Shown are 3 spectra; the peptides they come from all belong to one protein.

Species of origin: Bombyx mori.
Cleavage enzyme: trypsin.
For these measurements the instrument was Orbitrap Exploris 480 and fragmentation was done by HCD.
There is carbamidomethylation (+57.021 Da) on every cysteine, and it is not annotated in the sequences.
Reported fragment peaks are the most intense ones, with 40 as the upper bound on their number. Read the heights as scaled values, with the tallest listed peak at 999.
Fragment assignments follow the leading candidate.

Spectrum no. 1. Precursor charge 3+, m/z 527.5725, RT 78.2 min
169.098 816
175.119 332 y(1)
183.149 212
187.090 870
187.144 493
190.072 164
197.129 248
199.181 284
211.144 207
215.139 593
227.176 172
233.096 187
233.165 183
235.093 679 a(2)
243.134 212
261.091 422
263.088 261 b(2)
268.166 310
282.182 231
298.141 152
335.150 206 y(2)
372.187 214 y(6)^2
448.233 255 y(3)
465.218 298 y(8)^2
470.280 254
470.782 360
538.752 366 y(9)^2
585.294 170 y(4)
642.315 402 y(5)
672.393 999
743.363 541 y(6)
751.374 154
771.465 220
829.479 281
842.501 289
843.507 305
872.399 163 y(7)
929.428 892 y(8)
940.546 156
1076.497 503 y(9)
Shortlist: {"MMELFGETGHLCR": "99%"}
Likely also present: LPAVPESVLK, 2+, precursor 526.82. Ions: 211.144 (b(2)), 282.182 (b(3)), 672.393 (y(6)), 771.465 (y(7)), 842.501 (y(8))

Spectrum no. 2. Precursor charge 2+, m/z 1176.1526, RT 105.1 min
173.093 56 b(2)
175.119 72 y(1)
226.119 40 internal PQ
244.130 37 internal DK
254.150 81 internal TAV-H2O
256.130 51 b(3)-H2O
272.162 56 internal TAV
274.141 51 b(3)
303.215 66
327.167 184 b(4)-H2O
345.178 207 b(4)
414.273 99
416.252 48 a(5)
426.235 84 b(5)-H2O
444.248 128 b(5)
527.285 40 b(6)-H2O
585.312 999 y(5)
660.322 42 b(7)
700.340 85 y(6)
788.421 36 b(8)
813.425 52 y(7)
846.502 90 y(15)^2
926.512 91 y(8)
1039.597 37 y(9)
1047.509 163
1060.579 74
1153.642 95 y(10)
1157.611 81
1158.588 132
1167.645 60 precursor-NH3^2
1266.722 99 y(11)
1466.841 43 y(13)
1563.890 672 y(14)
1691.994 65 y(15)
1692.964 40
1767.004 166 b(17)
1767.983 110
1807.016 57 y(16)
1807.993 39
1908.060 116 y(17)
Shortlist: {"TATAVTDKPSIINILIDPQANR": "99%"}

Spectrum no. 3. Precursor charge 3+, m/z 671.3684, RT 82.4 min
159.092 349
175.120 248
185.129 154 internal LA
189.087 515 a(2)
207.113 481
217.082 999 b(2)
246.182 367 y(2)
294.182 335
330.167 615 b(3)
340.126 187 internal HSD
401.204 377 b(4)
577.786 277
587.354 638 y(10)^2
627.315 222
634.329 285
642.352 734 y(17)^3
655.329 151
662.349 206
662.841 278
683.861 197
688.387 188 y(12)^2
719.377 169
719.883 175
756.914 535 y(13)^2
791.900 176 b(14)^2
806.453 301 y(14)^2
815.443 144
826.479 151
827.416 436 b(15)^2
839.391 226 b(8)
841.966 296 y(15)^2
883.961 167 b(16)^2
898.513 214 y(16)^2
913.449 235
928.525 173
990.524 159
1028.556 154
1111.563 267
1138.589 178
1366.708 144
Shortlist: {"SELAVHSDIRPFTEALVK": "99%"}

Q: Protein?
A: 2-hydroxyacyl-CoA lyase (692884, Q2F5Z5).

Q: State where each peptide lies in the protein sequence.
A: SELAVHSDIRPFTEALVK (331-348), MMELFGETGHLCR (536-548), TATAVTDKPSIINILIDPQANR (559-580).

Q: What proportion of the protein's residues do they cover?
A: Residues covered: 53; residues in the protein: 593; coverage: 9%.